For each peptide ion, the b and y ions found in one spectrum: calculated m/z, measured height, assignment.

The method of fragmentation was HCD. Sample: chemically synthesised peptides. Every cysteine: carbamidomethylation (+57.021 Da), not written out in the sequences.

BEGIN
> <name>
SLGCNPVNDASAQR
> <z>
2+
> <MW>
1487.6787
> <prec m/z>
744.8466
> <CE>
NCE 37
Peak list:
175.119 : 11% y1
201.123 : 14% b2
258.145 : 6% b3
303.178 : 3% y2
374.215 : 6% y3
418.175 : 3% b4
461.247 : 10% y4
479.241 : 8% y9++
532.284 : 33% y5
536.263 : 1% y10++
629.271 : 2% b6
647.311 : 14% y6
761.354 : 36% y7
860.422 : 13% y8
957.475 : 100% y9
1071.518 : 22% y10
1231.548 : 2% y11
1288.570 : 9% y12
END

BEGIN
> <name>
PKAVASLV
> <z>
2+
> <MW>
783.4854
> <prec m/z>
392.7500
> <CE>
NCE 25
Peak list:
118.086 : 67% y1
226.155 : 7% b2
231.170 : 25% y2
277.668 : 3% b6++
297.192 : 3% b3
318.202 : 5% y3
334.211 : 34% b7++
389.239 : 3% y4
396.261 : 11% b4
467.298 : 13% b5
554.330 : 49% b6
667.414 : 100% b7
687.440 : 4% y7
END

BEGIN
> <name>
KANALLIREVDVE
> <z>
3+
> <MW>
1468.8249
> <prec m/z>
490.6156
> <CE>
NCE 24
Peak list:
148.060 : 50% y1
247.129 : 11% y2
362.156 : 2% y3
385.219 : 2% b4
498.303 : 5% b5
505.311 : 2% b9++
554.846 : 9% b10++
611.388 : 3% b6
612.359 : 100% b11++
661.893 : 86% b12++
END

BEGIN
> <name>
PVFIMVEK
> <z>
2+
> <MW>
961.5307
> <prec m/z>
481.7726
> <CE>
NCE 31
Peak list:
147.113 : 10% y1
197.128 : 41% b2
276.155 : 15% y2
344.197 : 16% b3
375.224 : 17% y3
457.281 : 9% b4
506.264 : 23% y4
588.321 : 6% b5
619.348 : 18% y5
687.390 : 2% b6
766.417 : 100% y6
865.485 : 34% y7
END

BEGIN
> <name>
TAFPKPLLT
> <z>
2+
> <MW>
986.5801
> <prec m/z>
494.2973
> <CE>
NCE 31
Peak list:
120.066 : 34% y1
173.092 : 89% b2
233.150 : 11% y2
320.160 : 8% b3
334.721 : 46% y6++
346.234 : 4% y3
408.255 : 8% y7++
443.286 : 98% y4
571.381 : 22% y5
668.434 : 100% y6
755.445 : 13% b7
815.503 : 36% y7
END

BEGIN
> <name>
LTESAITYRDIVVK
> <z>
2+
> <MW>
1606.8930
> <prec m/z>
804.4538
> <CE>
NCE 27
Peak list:
147.113 : 63% y1
215.139 : 18% b2
246.181 : 88% y2
345.250 : 24% y3
458.334 : 37% y4
502.251 : 15% b5
575.791 : 16% b10++
632.333 : 18% b11++
632.867 : 29% y11++
681.867 : 20% b12++
697.388 : 35% y12++
747.912 : 31% y13++
892.525 : 20% y7
993.573 : 47% y8
1150.574 : 64% b10
1263.658 : 38% b11
1264.726 : 36% y11
1362.726 : 100% b12
1393.769 : 13% y12
1461.795 : 56% b13
END

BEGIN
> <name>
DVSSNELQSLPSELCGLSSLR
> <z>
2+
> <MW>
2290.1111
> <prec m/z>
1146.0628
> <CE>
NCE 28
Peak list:
175.119 : 4% y1
215.103 : 2% b2
288.203 : 2% y2
302.135 : 2% b3
375.235 : 5% y3
462.267 : 13% y4
503.210 : 2% b5
575.351 : 1% y5
632.252 : 16% b6
632.373 : 8% y6
745.336 : 11% b7
792.403 : 10% y7
873.395 : 6% b8
905.487 : 8% y8
960.427 : 6% b9
1034.530 : 3% y9
1073.511 : 6% b10
1121.562 : 3% y10
1218.615 : 100% y11
1331.699 : 8% y12
1418.731 : 8% y13
END

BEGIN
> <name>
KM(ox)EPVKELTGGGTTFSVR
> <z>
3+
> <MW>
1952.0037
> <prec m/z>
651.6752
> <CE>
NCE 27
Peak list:
175.119 : 9% y1
276.138 : 6% b2
361.219 : 9% y3
405.180 : 14% b3
429.723 : 20% b7++
486.265 : 26% b8++
491.751 : 6% y10++
508.288 : 13% y4
536.789 : 16% b9++
565.300 : 9% b10++
601.301 : 26% b5
609.336 : 19% y5
622.321 : 3% b12++
672.845 : 3% b13++
676.862 : 12% y13++
710.383 : 12% y6
729.396 : 9% b6
767.405 : 16% y7
774.923 : 22% y15++
824.426 : 30% y8
839.444 : 16% y16++
858.439 : 6% b7
881.448 : 100% y9
912.962 : 33% y17++
971.523 : 6% b8
982.495 : 62% y10
1095.579 : 9% y11
1224.622 : 6% y12
END